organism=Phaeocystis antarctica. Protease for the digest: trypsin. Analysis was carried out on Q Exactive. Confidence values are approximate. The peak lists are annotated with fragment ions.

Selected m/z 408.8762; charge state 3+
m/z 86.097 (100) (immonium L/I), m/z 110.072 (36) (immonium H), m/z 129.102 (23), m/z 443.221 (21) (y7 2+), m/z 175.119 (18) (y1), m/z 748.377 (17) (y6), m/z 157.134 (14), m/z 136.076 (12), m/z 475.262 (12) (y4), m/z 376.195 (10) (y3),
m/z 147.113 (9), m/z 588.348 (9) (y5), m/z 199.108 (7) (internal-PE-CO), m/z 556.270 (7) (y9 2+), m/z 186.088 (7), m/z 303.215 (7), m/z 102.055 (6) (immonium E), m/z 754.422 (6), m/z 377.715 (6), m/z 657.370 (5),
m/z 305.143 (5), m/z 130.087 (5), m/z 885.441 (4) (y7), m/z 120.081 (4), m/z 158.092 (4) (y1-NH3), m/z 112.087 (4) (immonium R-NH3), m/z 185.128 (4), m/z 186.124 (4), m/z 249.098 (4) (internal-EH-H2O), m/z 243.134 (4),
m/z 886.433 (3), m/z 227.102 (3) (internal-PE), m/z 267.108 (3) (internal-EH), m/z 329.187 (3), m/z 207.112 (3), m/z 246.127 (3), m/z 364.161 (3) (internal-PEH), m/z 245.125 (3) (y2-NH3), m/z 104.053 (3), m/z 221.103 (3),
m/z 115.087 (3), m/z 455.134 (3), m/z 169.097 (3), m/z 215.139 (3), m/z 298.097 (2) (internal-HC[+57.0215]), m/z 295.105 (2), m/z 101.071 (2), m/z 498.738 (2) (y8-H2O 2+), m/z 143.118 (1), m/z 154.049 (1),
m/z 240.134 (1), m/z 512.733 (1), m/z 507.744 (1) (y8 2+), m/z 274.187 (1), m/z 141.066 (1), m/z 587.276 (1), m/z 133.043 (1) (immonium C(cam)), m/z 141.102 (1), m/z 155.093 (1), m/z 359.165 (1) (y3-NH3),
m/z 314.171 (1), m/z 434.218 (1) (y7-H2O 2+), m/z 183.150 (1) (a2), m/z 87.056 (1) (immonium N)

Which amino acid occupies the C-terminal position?
Arginine (R)

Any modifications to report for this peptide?
Yes. Present: carbamidomethylation on C5.

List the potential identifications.
IPEHC[+57.0215]IVNSR
ID confidence: very high, 99%

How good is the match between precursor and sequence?
By calculation the m/z is 408.8766, which means an error of -1.1 ppm.

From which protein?
Uncharacterized protein (PANT1444_LOCUS11002, A0A7S0HPY3), residues 179 to 188.